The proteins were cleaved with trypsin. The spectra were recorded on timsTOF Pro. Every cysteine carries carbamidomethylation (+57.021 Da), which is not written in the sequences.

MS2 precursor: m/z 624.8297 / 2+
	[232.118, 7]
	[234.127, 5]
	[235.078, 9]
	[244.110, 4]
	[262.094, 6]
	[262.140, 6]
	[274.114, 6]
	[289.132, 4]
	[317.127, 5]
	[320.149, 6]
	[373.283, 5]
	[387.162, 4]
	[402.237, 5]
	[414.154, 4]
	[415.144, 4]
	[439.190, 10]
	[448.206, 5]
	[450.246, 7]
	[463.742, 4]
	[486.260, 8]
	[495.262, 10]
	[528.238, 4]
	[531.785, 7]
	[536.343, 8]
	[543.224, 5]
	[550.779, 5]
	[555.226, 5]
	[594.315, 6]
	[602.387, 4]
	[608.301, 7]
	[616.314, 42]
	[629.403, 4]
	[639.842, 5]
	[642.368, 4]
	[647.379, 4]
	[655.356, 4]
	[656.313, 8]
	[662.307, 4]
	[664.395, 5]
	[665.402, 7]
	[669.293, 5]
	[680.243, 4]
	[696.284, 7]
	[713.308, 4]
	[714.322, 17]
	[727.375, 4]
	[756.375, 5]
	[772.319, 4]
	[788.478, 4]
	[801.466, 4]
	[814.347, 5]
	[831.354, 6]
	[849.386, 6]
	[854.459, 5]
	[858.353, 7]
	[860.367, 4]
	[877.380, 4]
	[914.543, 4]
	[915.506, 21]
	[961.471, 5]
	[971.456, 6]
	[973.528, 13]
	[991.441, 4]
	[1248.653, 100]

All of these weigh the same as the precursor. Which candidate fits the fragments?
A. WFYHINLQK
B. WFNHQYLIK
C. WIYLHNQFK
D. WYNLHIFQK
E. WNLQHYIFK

Candidate B: WFNHQYLIK. b and y ions that find a matching peak: 2 for A, 8 for B, 1 for C, 2 for D and 1 for E.

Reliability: 0.99
Fragment matches:
prec: 1248.653
prec-NH3^2: 616.314
y7: 915.506
y4: 536.343
b5-NH3: 696.284
b6-H2O: 858.353
y8^2: 531.785
b7-H2O: 971.456
b3: 448.206
y5: 664.395
y3: 373.283
y5-NH3: 647.379
b5: 713.308
y6: 801.466